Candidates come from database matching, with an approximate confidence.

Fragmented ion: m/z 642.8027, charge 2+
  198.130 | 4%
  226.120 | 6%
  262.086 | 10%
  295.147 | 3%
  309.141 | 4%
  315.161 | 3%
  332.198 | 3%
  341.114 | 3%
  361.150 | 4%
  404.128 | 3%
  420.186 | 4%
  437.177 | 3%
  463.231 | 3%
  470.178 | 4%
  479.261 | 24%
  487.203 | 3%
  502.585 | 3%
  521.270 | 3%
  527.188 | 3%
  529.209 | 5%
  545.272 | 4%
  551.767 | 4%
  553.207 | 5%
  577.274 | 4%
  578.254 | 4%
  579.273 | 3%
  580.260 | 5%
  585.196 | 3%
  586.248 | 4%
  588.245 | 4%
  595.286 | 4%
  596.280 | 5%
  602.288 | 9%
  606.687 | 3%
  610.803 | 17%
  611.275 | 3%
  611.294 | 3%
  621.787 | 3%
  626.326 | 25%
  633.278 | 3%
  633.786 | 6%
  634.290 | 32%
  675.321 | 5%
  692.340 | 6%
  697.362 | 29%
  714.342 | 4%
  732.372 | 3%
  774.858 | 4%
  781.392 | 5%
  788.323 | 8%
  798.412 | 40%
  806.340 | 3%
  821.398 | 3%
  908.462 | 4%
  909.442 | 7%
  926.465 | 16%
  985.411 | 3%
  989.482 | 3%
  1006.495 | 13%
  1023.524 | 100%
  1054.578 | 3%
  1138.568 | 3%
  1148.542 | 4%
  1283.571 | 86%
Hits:
1. M(+15.99)NPQTAFFQGK	0.99
PTMs: oxidation on M1 | Formula: C57H85N15O17S | Monoisotopic mass: 1283.5969 Da | Mass error: -4.7 ppm | Explained intensity: 60% | Taxon: Bos taurus | Measured neutral mass: 1283.591 Da | Stretches of unproven order: M1-N2, Q9-K11
Annotation:
  198.130 | 4% "?"
  226.120 | 6% "int. PQ"
  262.086 | 10% "b2"
  295.147 | 3% "?"
  309.141 | 4% "?"
  315.161 | 3% "y3-NH3"
  332.198 | 3% "y3"
  341.114 | 3% "?"
  361.150 | 4% "?"
  404.128 | 3% "?"
  420.186 | 4% "?"
  437.177 | 3% "?"
  463.231 | 3% "?"
  470.178 | 4% "b4-NH3"
  479.261 | 24% "y4"
  487.203 | 3% "b4"
  502.585 | 3% "?"
  521.270 | 3% "?"
  527.188 | 3% "?"
  529.209 | 5% "?"
  545.272 | 4% "int. PQTAF"
  551.767 | 4% "?"
  553.207 | 5% "?"
  577.274 | 4% "?"
  578.254 | 4% "?"
  579.273 | 3% "?"
  580.260 | 5% "?"
  585.196 | 3% "?"
  586.248 | 4% "?"
  588.245 | 4% "b5"
  595.286 | 4% "b6-CH4SO"
  596.280 | 5% "?"
  602.288 | 9% "?"
  606.687 | 3% "?"
  610.803 | 17% "precursor-CH4SO++"
  611.275 | 3% "?"
  611.294 | 3% "?"
  621.787 | 3% "?"
  626.326 | 25% "y5"
  633.278 | 3% "?"
  633.786 | 6% "?"
  634.290 | 32% "precursor-NH3++"
  675.321 | 5% "?"
  692.340 | 6% "int. PQTAFF"
  697.362 | 29% "y6"
  714.342 | 4% "?"
  732.372 | 3% "?"
  774.858 | 4% "?"
  781.392 | 5% "y7-NH3"
  788.323 | 8% "?"
  798.412 | 40% "y7"
  806.340 | 3% "b7"
  821.398 | 3% "?"
  908.462 | 4% "y8-H2O"
  909.442 | 7% "y8-NH3"
  926.465 | 16% "y8"
  985.411 | 3% "?"
  989.482 | 3% "?"
  1006.495 | 13% "y9-NH3"
  1023.524 | 100% "y9"
  1054.578 | 3% "?"
  1138.568 | 3% "?"
  1148.542 | 4% "?"
  1283.571 | 86% "?"

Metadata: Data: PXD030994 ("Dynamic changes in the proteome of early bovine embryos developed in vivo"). The sample is from Bos taurus. Sample details: strain: Holstein (donor dams); material: pooled embryos; setting: developed in vivo; time: blastocyst. Proteolytic enzyme: trypsin. Spectra were acquired on timsTOF Pro.